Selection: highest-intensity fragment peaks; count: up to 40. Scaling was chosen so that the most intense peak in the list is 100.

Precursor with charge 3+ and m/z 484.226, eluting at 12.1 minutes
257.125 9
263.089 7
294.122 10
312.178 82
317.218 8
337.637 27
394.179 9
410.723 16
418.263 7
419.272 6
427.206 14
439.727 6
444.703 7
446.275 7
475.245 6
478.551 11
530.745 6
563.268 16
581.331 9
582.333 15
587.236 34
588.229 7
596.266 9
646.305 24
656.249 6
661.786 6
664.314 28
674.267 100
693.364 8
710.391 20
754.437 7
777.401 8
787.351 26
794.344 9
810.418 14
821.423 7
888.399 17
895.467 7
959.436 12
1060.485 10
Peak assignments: 312.178 [y2]; 427.206 [y3]; 587.236 [y4]; 294.122 [y4^2]; 674.267 [y5]; 337.637 [y5^2]; 787.351 [y6]; 394.179 [y6^2]; 888.399 [y7]; 444.703 [y7^2]; 959.436 [y8]; 1060.485 [y9]; 530.745 [y9^2]; 596.266 [y10^2]; 661.786 [y11^2]; 563.268 [b5]; 664.314 [b6]; 777.401 [b7]; 646.305 [b6-18]; 478.551 [p-17^3]; 263.089 [int(MM)]
Peptide: KMMTATLSC[Carbamidomethyl]DHR
Probability correct: 99%
Modified residues: carbamidomethylation on C9
Chemical formula: C57H99N19O19S3
Theoretical neutral mass: 1449.6527 Da
Matched intensity: 73%
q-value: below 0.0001
Residues the ladder does not order: H11-R12
Probably mixed in: AGQQYTLGK [z=2] - 257.125 [b3]; 317.218 [y3]; 418.263 [y4]; 581.331 [y5]

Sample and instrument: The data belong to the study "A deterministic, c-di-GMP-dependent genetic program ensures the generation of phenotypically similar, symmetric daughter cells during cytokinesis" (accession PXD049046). The sample comes from Myxococcus xanthus. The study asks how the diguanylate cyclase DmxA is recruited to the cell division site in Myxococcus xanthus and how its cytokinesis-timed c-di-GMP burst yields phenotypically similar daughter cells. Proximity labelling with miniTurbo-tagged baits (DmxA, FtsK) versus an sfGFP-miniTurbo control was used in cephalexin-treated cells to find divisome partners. Recorded for this sample: material: cells; treatment: biotin 100 µM and cephalexin 35 µg/ml; time: 4 h; medium: 1% CTT liquid medium; extract: streptavidin enrichment of biotinylated proteins, on-bead tryptic digest. Protease for the digest: trypsin. Fragmentation: HCD; instrument: Orbitrap Exploris 480.